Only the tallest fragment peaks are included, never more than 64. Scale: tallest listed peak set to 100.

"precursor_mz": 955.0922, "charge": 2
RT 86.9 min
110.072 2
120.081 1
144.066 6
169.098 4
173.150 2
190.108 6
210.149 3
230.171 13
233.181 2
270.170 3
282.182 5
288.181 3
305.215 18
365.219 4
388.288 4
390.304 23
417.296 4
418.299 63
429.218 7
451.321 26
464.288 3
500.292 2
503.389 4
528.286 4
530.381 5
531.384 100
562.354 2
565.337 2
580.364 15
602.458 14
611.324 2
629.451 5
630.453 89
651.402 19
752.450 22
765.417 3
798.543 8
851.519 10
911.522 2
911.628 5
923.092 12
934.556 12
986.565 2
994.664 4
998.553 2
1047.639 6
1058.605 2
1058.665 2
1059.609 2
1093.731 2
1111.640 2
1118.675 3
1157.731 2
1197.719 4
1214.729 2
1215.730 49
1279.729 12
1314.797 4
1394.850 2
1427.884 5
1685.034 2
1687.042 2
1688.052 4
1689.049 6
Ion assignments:
y1: 451.321
y2: 580.364
y3: 651.402
y4: 752.450
y5: 851.519
y6: 998.553
y7: 1111.640
y9: 1279.729
b1: 418.299
b2: 531.384
b3: 630.453
b5: 798.543
b6: 911.628
b7: 1058.665
b8: 1157.731
y2-H2O: 562.354
y6-CH4SO: 934.556
y7-CH4SO: 1047.639
y8-CH4SO: 1118.675
y9-CH4SO: 1215.730
y10-CH4SO: 1314.797
y11-CH4SO: 1427.884
b7-CH4SO: 994.664
b8-CH4SO: 1093.731
a1: 390.304
a2: 503.389
a3: 602.458
parent-CH4SO²⁺: 923.092
internal PA: 169.098
internal PAL: 282.182
internal PALM(ox): 429.218
internal PALM(ox)V: 528.286
whole tag: 305.215
First choice: (tmtpro)-ILVPALM(ox)VTAEK(tmtpro) (99%)
Molecular formula: C75[13C]14H155N15[15N]4O23S | Explained intensity: 84% | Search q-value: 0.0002 | Protein match: Bifunctional epoxide hydrolase 2 (Ephx2, P34914) | Location: 483-494 | Species: Mus musculus

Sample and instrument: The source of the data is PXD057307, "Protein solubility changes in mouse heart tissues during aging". Sample origin: Mus musculus. Sample details: material: heart tissue; fraction: 40. Digest: trypsin. Fragmentation: HCD; instrument: Q Exactive HF.